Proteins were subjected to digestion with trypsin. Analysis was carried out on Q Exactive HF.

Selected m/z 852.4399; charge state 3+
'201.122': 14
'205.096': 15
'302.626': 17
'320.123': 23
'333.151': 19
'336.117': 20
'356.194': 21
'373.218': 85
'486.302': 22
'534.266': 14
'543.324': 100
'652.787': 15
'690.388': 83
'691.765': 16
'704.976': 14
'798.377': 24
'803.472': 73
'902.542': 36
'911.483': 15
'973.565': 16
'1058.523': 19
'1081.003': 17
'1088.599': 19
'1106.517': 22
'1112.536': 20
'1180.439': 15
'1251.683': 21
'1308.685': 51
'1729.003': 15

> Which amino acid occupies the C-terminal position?
Arginine [R].

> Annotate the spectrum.
y3+ +PTR: 373.218
y4+ +I: 486.302
y5+ +G: 543.324
y6+ +F: 690.388
y7+ +L: 803.472
y8+ +V: 902.542
y9+ +A: 973.565
y10+ +D: 1088.599
y11+ +Y: 1251.683
y12+ +G: 1308.685
y17++: 911.483
y3-NH3+: 356.194
b3-H2O+: 320.123
internal-FG: 205.096
internal-GYD: 336.117

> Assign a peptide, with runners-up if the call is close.
SSYPVAEADTLLGYDAVLFGIPTR (99%)

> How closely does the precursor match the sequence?
A theoretical m/z of 852.4391 puts the error at +0.9 ppm.